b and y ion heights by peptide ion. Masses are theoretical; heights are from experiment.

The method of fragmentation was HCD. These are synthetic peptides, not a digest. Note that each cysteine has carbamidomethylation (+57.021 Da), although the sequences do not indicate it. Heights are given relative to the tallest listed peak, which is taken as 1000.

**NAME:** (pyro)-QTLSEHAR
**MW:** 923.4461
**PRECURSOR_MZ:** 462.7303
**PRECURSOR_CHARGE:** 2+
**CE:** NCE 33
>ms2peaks
599.2896 (1000) y5
383.2150 (860) y3
300.1484 (540) y5^2
246.1561 (500) y2
512.2576 (460) y4
175.1190 (320) y1
356.6905 (240) y6^2
712.3737 (120) y6
413.2031 (110) b4
213.0870 (70) b2
256.6324 (60) y4^2
326.1711 (50) b3
407.2143 (40) y7^2
679.3046 (40) b6

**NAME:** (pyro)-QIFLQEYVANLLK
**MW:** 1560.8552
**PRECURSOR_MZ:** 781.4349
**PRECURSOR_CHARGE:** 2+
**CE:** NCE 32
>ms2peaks
949.5353 (1000) y8
372.1918 (940) b3
558.3610 (730) y5
820.4927 (670) y7
1077.5939 (670) y9
485.2758 (430) b4
742.3770 (380) b6
657.4294 (350) y6
147.1128 (340) y1
487.3239 (320) y4
260.1969 (300) y2
1190.6780 (140) y10
373.2809 (130) y3
613.3344 (120) b5
1302.6729 (90) b11
539.3006 (80) y9^2
225.1234 (60) b2

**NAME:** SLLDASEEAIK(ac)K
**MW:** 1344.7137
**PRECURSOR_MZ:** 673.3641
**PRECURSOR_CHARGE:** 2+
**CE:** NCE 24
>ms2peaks
1032.5208 (1000) y9
201.1234 (790) b2
846.4567 (710) y7
1145.6049 (610) y10
573.3061 (560) y10^2
917.4938 (490) y8
317.2183 (290) y2
314.2074 (250) b3
759.4247 (250) y6
429.2344 (200) b4
147.1128 (180) y1
630.3821 (180) y5
500.2715 (140) b5
501.3395 (140) y4
430.3024 (110) y3
916.4258 (70) b9
1029.5099 (60) b10
587.3035 (50) b6
1199.6154 (50) b11
459.2505 (30) y8^2
629.8481 (30) y11^2
845.3887 (30) b8
516.7640 (10) y9^2